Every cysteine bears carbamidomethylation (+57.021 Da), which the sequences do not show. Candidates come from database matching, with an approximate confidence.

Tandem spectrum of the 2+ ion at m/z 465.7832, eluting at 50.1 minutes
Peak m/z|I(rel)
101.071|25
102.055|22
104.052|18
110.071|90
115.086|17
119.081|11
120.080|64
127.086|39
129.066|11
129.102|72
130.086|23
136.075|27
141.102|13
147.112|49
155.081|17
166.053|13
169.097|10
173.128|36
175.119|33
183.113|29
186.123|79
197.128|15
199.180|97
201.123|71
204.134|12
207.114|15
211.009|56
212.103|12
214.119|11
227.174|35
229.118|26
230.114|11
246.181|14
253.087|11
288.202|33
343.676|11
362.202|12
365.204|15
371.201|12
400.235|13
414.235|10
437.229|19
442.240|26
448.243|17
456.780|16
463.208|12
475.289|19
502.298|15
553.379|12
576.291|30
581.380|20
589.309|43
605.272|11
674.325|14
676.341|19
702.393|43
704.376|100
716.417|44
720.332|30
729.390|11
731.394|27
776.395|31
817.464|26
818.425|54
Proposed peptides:
1. LLTQLSAGK [secure]
Calculated monoisotopic mass: 929.5546 Da
Error: -2.9 ppm
Bonds covered: 5 of 8
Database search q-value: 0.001
Observed mass: 929.552 Da
Ions assigned:
101.07  Imm-Q
129.10  y1-H2O
130.09  y1-NH3
147.11  y1
186.12  y2-H2O
199.18  a2
204.13  y2
227.17  b2
362.20  y4
400.24  y8-H2O++
456.78  parent-H2O++
475.29  y5

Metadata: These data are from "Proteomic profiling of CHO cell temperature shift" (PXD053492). In terms of species, the sample is from Cricetulus griseus. Sample details: strain: CHO-K1 (monoclonal antibody producing); material: cells; medium: SFM-II; treatment: temperature shift to 31 °C. Digestion of the proteins employed trypsin. Spectra were recorded on Orbitrap Eclipse using HCD fragmentation.